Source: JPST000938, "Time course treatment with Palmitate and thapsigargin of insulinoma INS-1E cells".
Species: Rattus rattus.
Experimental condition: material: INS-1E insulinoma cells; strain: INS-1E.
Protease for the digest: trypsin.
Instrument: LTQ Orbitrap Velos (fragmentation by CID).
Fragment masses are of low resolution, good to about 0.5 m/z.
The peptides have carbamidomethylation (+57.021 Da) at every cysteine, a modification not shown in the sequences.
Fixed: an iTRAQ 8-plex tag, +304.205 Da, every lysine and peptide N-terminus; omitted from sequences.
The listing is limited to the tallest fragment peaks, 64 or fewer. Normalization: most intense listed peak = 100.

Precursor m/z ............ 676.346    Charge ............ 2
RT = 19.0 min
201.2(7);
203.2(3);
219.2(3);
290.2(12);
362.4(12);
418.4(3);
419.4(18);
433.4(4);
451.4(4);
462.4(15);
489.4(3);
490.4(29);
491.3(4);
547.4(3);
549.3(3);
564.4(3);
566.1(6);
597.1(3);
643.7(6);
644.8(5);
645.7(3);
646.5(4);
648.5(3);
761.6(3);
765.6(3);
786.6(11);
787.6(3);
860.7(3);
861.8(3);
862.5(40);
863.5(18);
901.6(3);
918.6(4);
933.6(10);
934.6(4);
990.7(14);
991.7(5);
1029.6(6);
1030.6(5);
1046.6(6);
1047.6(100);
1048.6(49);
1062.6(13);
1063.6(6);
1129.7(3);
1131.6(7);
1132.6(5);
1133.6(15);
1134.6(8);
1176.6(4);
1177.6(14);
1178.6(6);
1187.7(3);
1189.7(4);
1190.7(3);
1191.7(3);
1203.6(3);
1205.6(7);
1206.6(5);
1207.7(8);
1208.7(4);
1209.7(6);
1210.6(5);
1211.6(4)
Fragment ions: 290.2 is y2, 765.6 is y6, 862.5 is y7, 990.7 is y9, 362.4 is b1, 490.4 is b3, 786.6 is b6, 1062.6 is b8, 1177.6 is b9, 549.3 is y4-17, 462.4 is a3, 419.4 is b2 or y3, 933.6 is y8 or b7, 491.3 is b3+i, 787.6 is b6+i, 863.5 is y7+i, 991.7 is y9+i, 1063.6 is b8+i, 1178.6 is b9+i
Peptide candidates: {"GGAPAQFEDR": "99%"}
Chemical formula: C51[13C]7H90N17[15N]O19
Intensity explained: 41%
Observed mass: 1350.677 Da